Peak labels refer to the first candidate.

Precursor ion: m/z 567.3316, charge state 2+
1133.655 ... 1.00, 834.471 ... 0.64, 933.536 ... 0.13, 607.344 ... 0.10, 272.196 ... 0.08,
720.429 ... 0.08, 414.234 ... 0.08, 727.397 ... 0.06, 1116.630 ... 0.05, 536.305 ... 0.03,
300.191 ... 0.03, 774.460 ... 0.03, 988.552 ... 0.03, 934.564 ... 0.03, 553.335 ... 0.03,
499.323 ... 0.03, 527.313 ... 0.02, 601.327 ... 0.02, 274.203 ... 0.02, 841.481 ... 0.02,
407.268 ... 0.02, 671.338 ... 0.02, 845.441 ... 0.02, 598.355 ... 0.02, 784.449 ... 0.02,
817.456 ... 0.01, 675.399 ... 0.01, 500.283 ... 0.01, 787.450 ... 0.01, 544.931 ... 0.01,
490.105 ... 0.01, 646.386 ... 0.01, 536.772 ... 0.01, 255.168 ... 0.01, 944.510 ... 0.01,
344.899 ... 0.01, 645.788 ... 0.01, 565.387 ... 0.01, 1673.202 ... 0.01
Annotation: y3 +LFK at 407.27; y4 +E at 536.31; y5 +A at 607.34; y6 +L at 720.43; y7 +N at 834.47; y8 +V at 933.54; b2 +K[Lactyl]V at 300.19; b3 +N at 414.23; b4 +L at 527.31; b5 +A at 598.36; b6 +E at 727.40; a2 at 272.20; a4 at 499.32; prec at 1133.66
Leading candidate: K[Lactyl]VNLAELFK
Confidence in the match: 90%
PTMs: lactylation on K1
Molecular formula: C53H88N12O15
Theoretical neutral mass: 1132.6492 Da
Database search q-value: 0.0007
Protein match: Peroxiredoxin-5, mitochondrial (Prdx5, P99029)
Residues: 71-79
Species: Mus musculus
Precursor neutral mass: 1132.649 Da
Order taken from the database: L7-K9

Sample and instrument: The sample was sourced from Mus musculus. Sample conditions: material: kidney. enzyme=trypsin. Mass spectrometer: timsTOF Pro. These are deconvoluted peaks, so an ion of higher charge, the precursor included, can appear at its 1+ m/z.